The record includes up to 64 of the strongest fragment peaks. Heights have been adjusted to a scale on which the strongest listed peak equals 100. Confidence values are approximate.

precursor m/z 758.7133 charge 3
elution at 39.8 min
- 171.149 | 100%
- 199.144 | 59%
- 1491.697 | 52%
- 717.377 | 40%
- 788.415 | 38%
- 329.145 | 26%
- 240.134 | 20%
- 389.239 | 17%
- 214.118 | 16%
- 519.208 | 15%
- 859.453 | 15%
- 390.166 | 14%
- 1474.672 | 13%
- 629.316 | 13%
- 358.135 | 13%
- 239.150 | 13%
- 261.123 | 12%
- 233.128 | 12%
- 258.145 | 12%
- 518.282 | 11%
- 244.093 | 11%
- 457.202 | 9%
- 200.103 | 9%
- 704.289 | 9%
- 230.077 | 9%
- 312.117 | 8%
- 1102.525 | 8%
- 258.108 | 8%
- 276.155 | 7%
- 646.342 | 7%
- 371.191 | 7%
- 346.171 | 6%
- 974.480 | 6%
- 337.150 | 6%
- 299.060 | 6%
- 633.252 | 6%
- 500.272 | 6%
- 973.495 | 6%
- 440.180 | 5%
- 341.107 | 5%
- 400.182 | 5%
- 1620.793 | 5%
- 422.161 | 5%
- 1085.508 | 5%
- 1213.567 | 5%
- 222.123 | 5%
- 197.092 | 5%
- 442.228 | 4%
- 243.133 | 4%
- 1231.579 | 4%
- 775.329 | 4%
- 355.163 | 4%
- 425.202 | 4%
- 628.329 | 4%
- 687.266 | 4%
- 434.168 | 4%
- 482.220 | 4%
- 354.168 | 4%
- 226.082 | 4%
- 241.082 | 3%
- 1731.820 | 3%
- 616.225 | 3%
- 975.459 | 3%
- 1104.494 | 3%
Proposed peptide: VVVNDQKPYEENAAAQELEK [0.99]
Modified residues: none; Precursor mass error: +0.2 ppm; Bonds covered: 11 of 19; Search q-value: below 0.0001; Protein match: UDP-N-acetylmuramoylalanine--D-glutamate ligase (murD, A0A0B6AVF9); Species: Priestia megaterium; Neutral mass: 2273.118 Da
Matched peaks:
- 171.149 | 100% <a2+>
- 199.144 | 59% <b2+>
- 1491.697 | 52% <y13+>
- 717.377 | 40% <y6+>
- 788.415 | 38% <y7+>
- 329.145 | 26% <int VND>
- 240.134 | 20% <?>
- 389.239 | 17% <y3+>
- 214.118 | 16% <int VN>
- 519.208 | 15% <int PYEE>
- 859.453 | 15% <y8+>
- 390.166 | 14% <int PYE>
- 1474.672 | 13% <y13-NH3+>
- 629.316 | 13% <y5-NH3+>
- 358.135 | 13% <int NDQ>
- 239.150 | 13% <?>
- 261.123 | 12% <int PY>
- 233.128 | 12% <int PY-CO>
- 258.145 | 12% <y2-H2O+>
- 518.282 | 11% <y4+>
- 244.093 | 11% <int DQ>
- 457.202 | 9% <int VNDQ>
- 200.103 | 9% <int AQ>
- 704.289 | 9% <int PYEENA>
- 230.077 | 9% <int ND>
- 312.117 | 8% <?>
- 1102.525 | 8% <?>
- 258.108 | 8% <int QE>
- 276.155 | 7% <y2+>
- 646.342 | 7% <y5+>
- 371.191 | 7% <int QEL>
- 346.171 | 6% <?>
- 974.480 | 6% <?>
- 337.150 | 6% <?>
- 299.060 | 6% <?>
- 633.252 | 6% <int PYEEN>
- 500.272 | 6% <y4-H2O+>
- 973.495 | 6% <y9+>
- 440.180 | 5% <?>
- 341.107 | 5% <?>
- 400.182 | 5% <int AAQE>
- 1620.793 | 5% <?>
- 422.161 | 5% <?>
- 1085.508 | 5% <y10-NH3+>
- 1213.567 | 5% <y11-H2O+>
- 222.123 | 5% <?>
- 197.092 | 5% <?>
- 442.228 | 4% <int AQEL>
- 243.133 | 4% <int EL>
- 1231.579 | 4% <y11+>
- 775.329 | 4% <?>
- 355.163 | 4% <?>
- 425.202 | 4% <?>
- 628.329 | 4% <y5-H2O+>
- 687.266 | 4% <?>
- 434.168 | 4% <?>
- 482.220 | 4% <?>
- 354.168 | 4% <?>
- 226.082 | 4% <?>
- 241.082 | 3% <?>
- 1731.820 | 3% <?>
- 616.225 | 3% <?>
- 975.459 | 3% <?>
- 1104.494 | 3% <?>

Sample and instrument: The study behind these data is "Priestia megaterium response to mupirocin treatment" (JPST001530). The sample analysed here came from Priestia megaterium NBRC 15308 = ATCC 14581. Sample conditions: strain: NBRC 15308 (ATCC 14581). Enzyme used for proteolysis: trypsin. Measured on Q Exactive.